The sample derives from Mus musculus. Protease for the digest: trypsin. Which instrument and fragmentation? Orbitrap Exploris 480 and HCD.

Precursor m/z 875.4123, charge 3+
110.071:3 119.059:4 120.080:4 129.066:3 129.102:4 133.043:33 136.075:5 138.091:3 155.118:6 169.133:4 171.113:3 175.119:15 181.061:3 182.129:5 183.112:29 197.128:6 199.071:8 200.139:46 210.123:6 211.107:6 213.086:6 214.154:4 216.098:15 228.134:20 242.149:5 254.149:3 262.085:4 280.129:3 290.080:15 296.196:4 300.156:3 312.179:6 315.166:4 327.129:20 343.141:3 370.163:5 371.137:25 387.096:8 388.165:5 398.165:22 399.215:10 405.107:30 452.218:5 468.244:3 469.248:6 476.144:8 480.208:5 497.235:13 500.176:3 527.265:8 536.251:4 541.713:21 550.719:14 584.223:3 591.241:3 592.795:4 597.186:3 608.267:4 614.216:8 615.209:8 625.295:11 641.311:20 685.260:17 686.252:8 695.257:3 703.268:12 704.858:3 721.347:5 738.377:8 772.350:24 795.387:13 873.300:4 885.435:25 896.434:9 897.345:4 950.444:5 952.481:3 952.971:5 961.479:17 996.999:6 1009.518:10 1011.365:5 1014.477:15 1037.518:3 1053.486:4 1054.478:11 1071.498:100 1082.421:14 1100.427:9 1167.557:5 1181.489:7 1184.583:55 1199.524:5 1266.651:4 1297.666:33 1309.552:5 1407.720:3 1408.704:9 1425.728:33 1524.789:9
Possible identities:
1. QVC(cam)EDAPDNAVQLLGELMNQSHR - very strong, 99%
Modified residues: carbamidomethylation on C3 | Molecular formula: C107H174N34O39S2 | Theoretical neutral mass: 2623.2119 Da | Mass error: +1.2 ppm | Protein: N-acetylgalactosamine kinase (Galk2, Q68FH4) | Taxon: Mus musculus
Assignments: 1071.50 [y9] | 1184.58 [y10] | 200.14 [a2] | 1425.73 [y12] | 133.04 [immonium C(cam)] | 1297.67 [y11] | 405.11 [int. C(cam)ED] | 371.14 [b3-NH3] | 885.44 [y7] | 772.35 [y6] | 398.17 [int. APDN] | 641.31 [y5] | 327.13 [int. PDN] | 228.13 [b2] | 685.26 [b6-H2O] | 961.48 [y17²⁺] | 290.08 [int. C(cam)E] | 1014.48 [y8] | 175.12 [y1] | 216.10 [int. QS] | 1082.42 [b10-H2O] | 497.24 [int. PDNAV] | 703.27 [b6] | 1054.48 [y9-NH3] | 625.30 [int. PDNAVQ] | 1408.70 [y12-NH3] | 1100.43 [b10] | 1524.79 [y13] | 387.10 [int. C(cam)ED-H2O] | 615.21 [b5-NH3] | 527.27 [y4] | 476.14 [int. C(cam)EDA] | 1181.49 [b11-H2O] | 213.09 [int. PD] | 211.11 [b2-NH3] | 312.18 [y2] | 997.00 [y18²⁺] | 210.12 [b2-H2O] | 242.15 [int. QL] | 952.97 [y17-NH3²⁺] | 1309.55 [b12-H2O] | 388.17 [b3] | 1167.56 [y10-NH3] | 214.15 [int. QL-CO] | 262.09 [int. C(cam)E-CO] | 536.25 [y9²⁺] | 897.35 [b8-H2O] | 1053.49 [y9-H2O] | 592.80 [y10²⁺] | 110.07 [immonium H] | 704.86 [y12-NH3²⁺] | 500.18 [b4-NH3] | 300.16 [int. LGE] | 171.11 [int. AV] | 952.48 [y17-H2O²⁺] | 1407.72 [y12-H2O]